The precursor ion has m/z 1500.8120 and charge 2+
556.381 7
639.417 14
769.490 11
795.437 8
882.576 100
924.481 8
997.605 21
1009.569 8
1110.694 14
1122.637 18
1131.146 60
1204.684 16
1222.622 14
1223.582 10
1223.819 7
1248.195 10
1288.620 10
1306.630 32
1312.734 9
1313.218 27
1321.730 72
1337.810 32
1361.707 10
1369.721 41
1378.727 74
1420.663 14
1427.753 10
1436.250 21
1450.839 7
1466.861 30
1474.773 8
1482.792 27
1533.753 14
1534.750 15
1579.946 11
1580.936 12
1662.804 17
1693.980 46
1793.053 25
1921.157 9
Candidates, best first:
  LEDFSFPENKVNIENLLDLNVIKAPK selected as M+1 - 0.99
Modifications: none
Formula: C137H219N33O42
Intensity explained: 85%
Backbone bonds with an ion: 16 of 25
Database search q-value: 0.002
Precursor neutral mass: 2999.609 Da (M+1 peak)
Order taken from the database: L1-D3, P7-N9, N15-L16, N20-V21, I22-A24, P25-K26
Assignments: 556.381 [y5]; 769.490 [y7]; 882.576 [y8]; 997.605 [y9]; 1110.694 [y10]; 1122.637 [y20-NH3 2+]; 1131.146 [y20 2+]; 1204.684 [y21 2+]; 1222.622 [b21 2+]; 1248.195 [y22 2+]; 1288.620 [b11-H2O]; 1306.630 [b11]; 1312.734 [y23-H2O 2+]; 1313.218 [y23-NH3 2+]; 1321.730 [y23 2+]; 1337.810 [y12]; 1369.721 [b24-H2O 2+]; 1378.727 [b24 2+]; 1420.663 [b12]; 1466.861 [y13]; 1533.753 [b13]; 1534.750 [b13 isotope]; 1579.946 [y14]; 1580.936 [y14 isotope]; 1662.804 [b14]; 1693.980 [y15]; 1793.053 [y16]; 1921.157 [y17]

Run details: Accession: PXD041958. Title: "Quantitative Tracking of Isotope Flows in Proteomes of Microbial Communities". Experimental condition: organism: acid mine drainage microbial community; material: biofilm; time: time point 0; setting: laboratory bioreactor, 40 °C, aerobic. The protease here was trypsin. Spectra were acquired by CID fragmentation; the instrument was LTQ Orbitrap Velos.